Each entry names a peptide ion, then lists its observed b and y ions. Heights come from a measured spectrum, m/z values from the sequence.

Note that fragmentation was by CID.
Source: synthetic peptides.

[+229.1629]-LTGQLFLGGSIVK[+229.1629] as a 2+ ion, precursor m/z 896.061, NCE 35
343.25 [19] (b1),
376.28 [67] (y1),
444.30 [16] (b2),
475.34 [35] (y2),
501.32 [14] (b3),
588.43 [14] (y3),
629.38 [51] (b4),
675.46 [19] (y4),
724.94 [5] (y12^2+),
732.48 [36] (y5),
742.47 [69] (b5),
789.50 [100] (y6),
889.53 [25] (b6),
902.59 [31] (y7),
1002.62 [69] (b7),
1049.66 [59] (y8),
1059.64 [26] (b8),
1116.66 [17] (b9),
1162.74 [27] (y9),
1203.69 [17] (b10),
1290.80 [10] (y10),
1316.78 [21] (b11),
1347.82 [27] (y11),
1415.85 [48] (b12),
1448.87 [40] (y12)

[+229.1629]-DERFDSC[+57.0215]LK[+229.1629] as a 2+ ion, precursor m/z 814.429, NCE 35
345.20 [3] (b1),
376.28 [4] (y1),
474.24 [1] (b2),
489.36 [2] (y2),
577.81 [10] (y7^2+),
630.34 [1] (b3),
642.33 [100] (y8^2+),
649.39 [2] (y3),
736.42 [36] (y4),
851.45 [2] (y5),
892.44 [21] (b5),
998.52 [4] (y6),
1154.62 [1] (y7),
1252.58 [2] (b8),
1283.66 [3] (y8)

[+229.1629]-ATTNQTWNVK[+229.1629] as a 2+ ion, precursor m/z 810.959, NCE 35
301.21 [32] (b1),
376.28 [100] (y1),
402.26 [23] (b2),
475.34 [49] (y2),
502.79 [2] (y6^2+),
503.30 [21] (b3),
559.81 [1] (y7^2+),
589.39 [81] (y3),
617.35 [40] (b4),
660.86 [2] (y9^2+),
745.40 [67] (b5),
775.47 [77] (y4),
846.45 [48] (b6),
876.51 [62] (y5),
1004.57 [37] (y6),
1032.53 [28] (b7),
1118.62 [33] (y7),
1146.57 [49] (b8),
1219.66 [27] (y8),
1245.64 [62] (b9),
1320.71 [37] (y9)

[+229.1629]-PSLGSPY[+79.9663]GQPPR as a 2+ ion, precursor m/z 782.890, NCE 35
272.17 [6] (y2),
327.22 [1] (b1),
369.22 [79] (y3),
399.17 [3] (y6^2+),
414.26 [38] (b2),
447.70 [4] (y7^2+),
491.21 [7] (y8^2+),
497.28 [13] (y4),
519.72 [6] (y9^2+),
527.34 [48] (b3),
554.30 [17] (y5),
576.27 [3] (y10^2+),
584.36 [45] (b4),
619.78 [7] (y11^2+),
671.39 [84] (b5),
768.45 [27] (b6),
797.33 [3] (y6),
894.39 [100] (y7),
981.42 [37] (y8),
1011.47 [11] (b7),
1038.44 [77] (y9),
1068.50 [8] (b8),
1151.52 [27] (y10),
1196.56 [92] (b9),
1238.56 [13] (y11),
1293.61 [8] (b10),
1390.66 [29] (b11)

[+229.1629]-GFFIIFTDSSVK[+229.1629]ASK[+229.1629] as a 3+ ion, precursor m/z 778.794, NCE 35
287.19 [2] (b1),
376.28 [4] (y1),
434.26 [6] (b2),
446.31 [6] (y4^2+),
463.31 [8] (y2),
495.84 [5] (y5^2+),
534.34 [11] (y3),
539.36 [6] (y6^2+),
581.33 [13] (b3),
582.87 [100] (y7^2+),
640.38 [5] (y8^2+),
690.91 [7] (y9^2+),
694.41 [20] (b4),
764.44 [17] (y10^2+),
807.50 [17] (b5),
820.98 [13] (y11^2+),
877.53 [12] (y12^2+),
891.60 [9] (y4),
901.02 [19] (b12^2+),
936.54 [13] (b13^2+),
951.06 [7] (y13^2+),
954.57 [6] (b6),
980.05 [6] (b14^2+),
990.67 [3] (y5),
1024.60 [5] (y14^2+),
1055.61 [3] (b7),
1077.70 [2] (y6),
1164.74 [3] (y7),
1170.64 [28] (b8),
1257.67 [2] (b9),
1279.76 [2] (y8),
1344.70 [1] (b10),
1380.81 [2] (y9),
1443.77 [1] (b11),
1527.88 [3] (y10)

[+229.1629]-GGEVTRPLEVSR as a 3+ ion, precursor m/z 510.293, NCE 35
175.12 [11] (y1),
245.63 [4] (y4^2+),
262.15 [2] (y2),
344.21 [5] (b2),
350.70 [13] (y6^2+),
361.22 [30] (y3),
415.24 [75] (b6^2+),
428.75 [2] (y7^2+),
473.26 [58] (b3),
479.28 [6] (y8^2+),
490.26 [20] (y4),
520.31 [10] (b8^2+),
528.81 [100] (y9^2+),
572.32 [28] (b4),
584.83 [65] (b9^2+),
593.33 [2] (y10^2+),
603.35 [9] (y5),
621.84 [6] (y11^2+),
634.36 [37] (b10^2+),
673.37 [10] (b5),
677.88 [73] (b11^2+),
700.40 [86] (y6),
829.47 [1] (b6)